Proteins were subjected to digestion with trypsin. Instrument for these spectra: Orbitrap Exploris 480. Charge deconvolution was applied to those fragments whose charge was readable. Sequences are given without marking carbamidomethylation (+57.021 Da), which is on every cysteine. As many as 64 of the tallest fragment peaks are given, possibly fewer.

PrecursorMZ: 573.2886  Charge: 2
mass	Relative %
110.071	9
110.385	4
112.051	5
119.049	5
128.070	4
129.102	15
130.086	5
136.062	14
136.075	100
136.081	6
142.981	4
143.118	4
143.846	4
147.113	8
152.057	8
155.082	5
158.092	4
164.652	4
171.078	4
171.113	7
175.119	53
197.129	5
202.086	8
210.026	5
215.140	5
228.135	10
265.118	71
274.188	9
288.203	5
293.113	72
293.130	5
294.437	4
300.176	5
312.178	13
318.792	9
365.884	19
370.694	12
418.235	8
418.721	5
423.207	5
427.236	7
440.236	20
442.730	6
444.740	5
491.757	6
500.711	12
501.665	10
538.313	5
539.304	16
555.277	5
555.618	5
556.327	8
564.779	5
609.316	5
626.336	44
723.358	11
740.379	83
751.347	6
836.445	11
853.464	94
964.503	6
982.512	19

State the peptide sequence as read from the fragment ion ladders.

In neutral form, the 2+ precursor at m/z 573.2886 has a mass of 1144.563 Da.

y fragments, read from the C-terminus, starting with one water and one proton (19.018):
y1 175.119: +156.101 = R
y2 312.178: +137.059 = H
y3 440.236: +128.058 = Q
y4 539.304: +99.068 = V
y5 626.336: +87.032 = S
y6 740.379: +114.043 = N
y7 853.464: +113.085 = L/I
y8 982.512: +129.048 = E
Mass difference, last y ion to MH+: 163.06 = Y

Peptide matched to the spectrum: YELNSVQHR, computed mass 1144.563 Da. Telling L from I takes more than these masses.

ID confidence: 0.99
Fragment ions:
- 110.071: immonium H
- 136.075: immonium Y
- 158.092: y1-NH3+
- 175.119: y1+
- 228.135: int. LN
- 265.118: a2+
- 293.113: b2+
- 312.178: y2+
- 370.694: y6++
- 418.235: y7-H2O++
- 418.721: y7-NH3++
- 423.207: y3-NH3+
- 427.236: y7++
- 440.236: y3+
- 491.757: y8++
- 539.304: y4+
- 564.779: prec-NH3++
- 609.316: y5-NH3+
- 626.336: y5+
- 723.358: y6-NH3+
- 740.379: y6+
- 836.445: y7-NH3+
- 853.464: y7+
- 964.503: y8-H2O+
- 982.512: y8+